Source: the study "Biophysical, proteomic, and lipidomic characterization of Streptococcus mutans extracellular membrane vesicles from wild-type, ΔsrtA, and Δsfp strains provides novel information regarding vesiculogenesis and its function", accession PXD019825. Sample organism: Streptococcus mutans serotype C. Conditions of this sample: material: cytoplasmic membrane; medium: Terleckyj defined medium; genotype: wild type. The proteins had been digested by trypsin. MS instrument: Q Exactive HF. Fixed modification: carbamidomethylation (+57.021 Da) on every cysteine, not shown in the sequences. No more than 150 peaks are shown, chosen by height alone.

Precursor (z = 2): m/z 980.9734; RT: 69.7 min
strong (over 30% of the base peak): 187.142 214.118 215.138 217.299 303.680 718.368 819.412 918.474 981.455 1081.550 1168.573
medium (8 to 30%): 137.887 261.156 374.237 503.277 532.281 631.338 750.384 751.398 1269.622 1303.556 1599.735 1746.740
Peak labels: 261.156 y2; 374.237 y3; 503.277 y4; 631.338 y5; 718.368 y6; 819.412 y7; 918.474 y8; 1081.550 y9; 1168.573 y10; 1269.622 y11; 1599.735 y14; 215.138 b2; 187.142 a2
Sequence: TLFSENTSYVTSQELNK (fairly high, 90%)
Modifications: none | Elemental formula: C85H133N21O32 | Error: -5.3 ppm | Bonds covered: 12 of 16 | Protein match: Cell wall-active antibiotics response LiaF-like C-terminal domain-containing protein (IGS65_009175, A0AAX1K3A8) | Protein positions: 126-142 | Protein's organism: Streptococcus mutans